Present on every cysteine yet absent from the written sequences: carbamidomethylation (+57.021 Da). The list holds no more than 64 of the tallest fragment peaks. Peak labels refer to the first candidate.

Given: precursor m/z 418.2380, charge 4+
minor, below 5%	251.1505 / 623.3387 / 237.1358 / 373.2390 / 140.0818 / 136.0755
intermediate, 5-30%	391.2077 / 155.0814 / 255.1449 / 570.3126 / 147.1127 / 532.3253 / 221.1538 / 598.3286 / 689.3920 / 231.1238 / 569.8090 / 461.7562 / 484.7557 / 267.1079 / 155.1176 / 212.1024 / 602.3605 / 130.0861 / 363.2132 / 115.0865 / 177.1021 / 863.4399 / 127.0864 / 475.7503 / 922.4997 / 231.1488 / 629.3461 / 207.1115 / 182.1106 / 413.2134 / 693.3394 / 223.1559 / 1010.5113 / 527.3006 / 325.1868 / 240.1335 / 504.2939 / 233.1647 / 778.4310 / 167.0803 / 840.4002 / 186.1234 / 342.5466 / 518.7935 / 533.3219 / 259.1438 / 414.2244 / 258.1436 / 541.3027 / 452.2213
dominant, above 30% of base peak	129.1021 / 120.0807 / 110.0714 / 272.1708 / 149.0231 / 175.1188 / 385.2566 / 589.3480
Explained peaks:
110.07 → Imm-H
120.08 → Imm-F
175.12 → y1
240.13 → internal-GSL-H2O
255.14 → y2-NH3
258.14 → internal-GSL
259.14 → b2-NH3
272.17 → y2
385.26 → y3
475.75 → b9-H2O(2+)
484.76 → b9(2+)
532.33 → y4
541.30 → b10(2+)
569.81 → b11(2+)
570.31 → b11(2+) iso1
589.35 → y5
Sequences that fit: {"KFSAPRHGSLGFLPR": 0.90}
PTMs: none
Calculated mass: 1668.9212 Da
Mass error: +1.0 ppm
Taxon: Homo sapiens
Measured neutral mass: 1668.923 Da
Residues the ladder does not order: K1-S9

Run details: Sample origin: Homo sapiens. The peptides come from proteins digested with trypsin. Recorded with HCD fragmentation (instrument: Orbitrap Exploris 240).